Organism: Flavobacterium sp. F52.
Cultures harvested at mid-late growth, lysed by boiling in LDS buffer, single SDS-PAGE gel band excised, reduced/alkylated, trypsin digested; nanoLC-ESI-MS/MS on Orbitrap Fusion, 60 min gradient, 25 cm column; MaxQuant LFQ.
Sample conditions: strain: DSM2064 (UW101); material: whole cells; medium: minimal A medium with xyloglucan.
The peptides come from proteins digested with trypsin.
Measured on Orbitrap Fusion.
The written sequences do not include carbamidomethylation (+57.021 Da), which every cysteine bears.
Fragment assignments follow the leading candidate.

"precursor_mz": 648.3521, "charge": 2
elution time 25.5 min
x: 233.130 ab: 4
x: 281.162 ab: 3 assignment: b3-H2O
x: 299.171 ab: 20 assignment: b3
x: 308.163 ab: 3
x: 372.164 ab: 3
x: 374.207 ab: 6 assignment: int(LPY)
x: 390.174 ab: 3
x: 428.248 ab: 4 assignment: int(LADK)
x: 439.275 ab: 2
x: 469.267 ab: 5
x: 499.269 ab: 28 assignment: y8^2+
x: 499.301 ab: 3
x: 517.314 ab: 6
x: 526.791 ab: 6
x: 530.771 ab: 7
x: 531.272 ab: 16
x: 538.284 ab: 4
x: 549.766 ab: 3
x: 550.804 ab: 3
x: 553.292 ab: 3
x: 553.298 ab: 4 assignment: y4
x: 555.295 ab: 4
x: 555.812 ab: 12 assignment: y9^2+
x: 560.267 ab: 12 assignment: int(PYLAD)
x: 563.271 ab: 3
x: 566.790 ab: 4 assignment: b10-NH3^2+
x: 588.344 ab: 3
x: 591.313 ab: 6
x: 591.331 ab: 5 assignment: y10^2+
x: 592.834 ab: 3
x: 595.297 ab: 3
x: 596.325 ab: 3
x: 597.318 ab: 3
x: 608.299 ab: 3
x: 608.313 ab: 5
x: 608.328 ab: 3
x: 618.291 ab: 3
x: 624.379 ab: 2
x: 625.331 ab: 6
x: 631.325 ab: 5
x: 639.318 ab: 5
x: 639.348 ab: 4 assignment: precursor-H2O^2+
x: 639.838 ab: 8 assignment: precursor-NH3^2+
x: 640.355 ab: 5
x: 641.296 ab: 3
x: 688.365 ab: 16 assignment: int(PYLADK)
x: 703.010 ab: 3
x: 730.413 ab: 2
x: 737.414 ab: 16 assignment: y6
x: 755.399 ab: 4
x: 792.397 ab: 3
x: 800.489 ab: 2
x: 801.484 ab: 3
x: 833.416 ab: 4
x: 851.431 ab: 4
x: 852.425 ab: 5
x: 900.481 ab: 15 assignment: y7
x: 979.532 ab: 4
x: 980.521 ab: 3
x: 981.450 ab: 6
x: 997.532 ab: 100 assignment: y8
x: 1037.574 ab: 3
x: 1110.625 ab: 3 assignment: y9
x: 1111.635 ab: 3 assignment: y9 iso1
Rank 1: NALPYLADKYK - 0.99
Calculated mass: 1294.6921 Da
Intensity explained: 59%
Cleavages seen: 6 of 10
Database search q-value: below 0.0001
Order not fixed by the main ion series: L6-A7, D8-K11